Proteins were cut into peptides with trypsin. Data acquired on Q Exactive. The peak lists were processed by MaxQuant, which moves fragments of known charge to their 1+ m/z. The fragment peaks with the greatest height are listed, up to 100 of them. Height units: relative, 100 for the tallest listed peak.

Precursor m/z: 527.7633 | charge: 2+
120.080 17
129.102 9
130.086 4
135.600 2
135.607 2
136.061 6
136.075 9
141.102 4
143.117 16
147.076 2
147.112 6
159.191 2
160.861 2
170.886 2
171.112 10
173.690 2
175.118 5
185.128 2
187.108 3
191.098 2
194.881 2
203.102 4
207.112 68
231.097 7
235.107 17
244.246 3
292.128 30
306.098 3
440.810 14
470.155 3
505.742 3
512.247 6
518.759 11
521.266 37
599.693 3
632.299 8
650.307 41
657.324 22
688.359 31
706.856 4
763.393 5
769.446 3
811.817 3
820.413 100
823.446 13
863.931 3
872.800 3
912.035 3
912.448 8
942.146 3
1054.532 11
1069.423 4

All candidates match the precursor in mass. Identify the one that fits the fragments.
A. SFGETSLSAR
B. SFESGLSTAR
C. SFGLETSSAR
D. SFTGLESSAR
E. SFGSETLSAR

SFGLETSSAR (C). b and y ions matched to peaks: 5 for A, 3 for B, 7 for C, 3 for D and 5 for E.

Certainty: high, 99%
Fragment matches: y8 (820.41); a2 (207.11); y6 (650.31); y5 (521.27); b3 (292.13); b2 (235.11); immonium F (120.08); internal GL-CO (143.12); precursor-H2O^2 (518.76); internal GL (171.11); y6-H2O (632.30); internal ET (231.10); y7 (763.39); y1 (175.12); internal ET-CO (203.10)